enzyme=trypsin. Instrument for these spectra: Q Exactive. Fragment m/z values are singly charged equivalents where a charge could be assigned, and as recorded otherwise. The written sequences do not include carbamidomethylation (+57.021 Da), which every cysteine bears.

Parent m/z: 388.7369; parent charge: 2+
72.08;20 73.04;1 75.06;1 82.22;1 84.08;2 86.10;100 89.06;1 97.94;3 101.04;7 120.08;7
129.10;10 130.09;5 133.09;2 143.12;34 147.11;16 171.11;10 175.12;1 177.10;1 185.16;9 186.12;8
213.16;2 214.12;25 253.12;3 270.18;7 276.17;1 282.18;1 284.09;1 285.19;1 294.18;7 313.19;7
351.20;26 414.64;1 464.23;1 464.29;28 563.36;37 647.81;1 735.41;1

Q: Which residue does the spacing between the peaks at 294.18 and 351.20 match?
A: A gap of 57.02 fits glycine (G), residue mass 57.02.

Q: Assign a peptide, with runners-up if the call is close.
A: (+43.01)-GIVLGFK
Certainty: 85%

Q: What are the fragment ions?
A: 72.08 = imm(V) | 73.04 = a1 | 84.08 = imm(K-NH3) | 86.10 = imm(L/I) | 101.04 = b1 | 120.08 = imm(F) | 129.10 = y1-H2O | 130.09 = y1-NH3 | 143.12 = internal LG-CO | 147.11 = y1 | 171.11 = internal LG | 185.16 = internal IV-CO | 186.12 = a2 | 213.16 = internal IV | 214.12 = b2 | 270.18 = internal VLG | 276.17 = y2-H2O | 282.18 = y5^2+ | 285.19 = a3 | 294.18 = y2 | 313.19 = b3 | 351.20 = y3 | 464.29 = y4 | 563.36 = y5

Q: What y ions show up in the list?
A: y1, y2, y3, y4 and y5.

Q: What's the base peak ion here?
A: Ion imm(L/I) is the peak at m/z 86.10: the immonium ion of leucine or isoleucine.